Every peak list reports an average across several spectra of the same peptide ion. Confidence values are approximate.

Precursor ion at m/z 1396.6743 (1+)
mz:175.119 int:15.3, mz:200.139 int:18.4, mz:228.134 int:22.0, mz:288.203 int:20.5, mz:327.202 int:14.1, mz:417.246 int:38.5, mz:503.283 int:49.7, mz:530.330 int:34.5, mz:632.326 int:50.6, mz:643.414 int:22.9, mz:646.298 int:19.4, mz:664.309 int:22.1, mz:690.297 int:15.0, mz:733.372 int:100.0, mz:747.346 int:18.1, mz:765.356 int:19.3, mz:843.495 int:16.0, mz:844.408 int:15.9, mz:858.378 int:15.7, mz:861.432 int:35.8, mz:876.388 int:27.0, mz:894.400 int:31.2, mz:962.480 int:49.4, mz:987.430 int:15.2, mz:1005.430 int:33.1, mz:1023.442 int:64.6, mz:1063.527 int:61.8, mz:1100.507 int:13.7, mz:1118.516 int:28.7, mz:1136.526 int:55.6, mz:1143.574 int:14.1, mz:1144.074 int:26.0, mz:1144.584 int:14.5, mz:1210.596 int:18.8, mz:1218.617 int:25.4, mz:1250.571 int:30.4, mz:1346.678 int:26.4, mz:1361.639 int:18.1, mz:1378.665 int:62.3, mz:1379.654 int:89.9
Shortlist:
1) WFTTQTEELNK (99%)
Elemental formula: C63H93N15O21; Protein match: Keratin, type I cuticular Ha1 (KRT31, Q15323); Taxon: Homo sapiens; Residues the ladder does not order: none
Fragment assignments: int LN-CO = 200.139, int LN = 228.134, y(4) = 503.283, y(5) = 632.326, b(5)-H2O = 646.298, b(5) = 664.309, y(6) = 733.372, b(6)-H2O = 747.346, b(6) = 765.356, y(7)-NH3 = 844.408, y(7) = 861.432, b(7)-H2O = 876.388, b(7) = 894.400, y(8) = 962.480, b(8)-H2O = 1005.430, b(8) = 1023.442, y(9) = 1063.527, b(9)-H2O = 1118.516, b(9) = 1136.526, y(10) = 1210.596, b(10) = 1250.571, precursor-H2O = 1378.665, precursor-NH3 = 1379.654

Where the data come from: Source organism: Homo sapiens. Fragmented using HCD.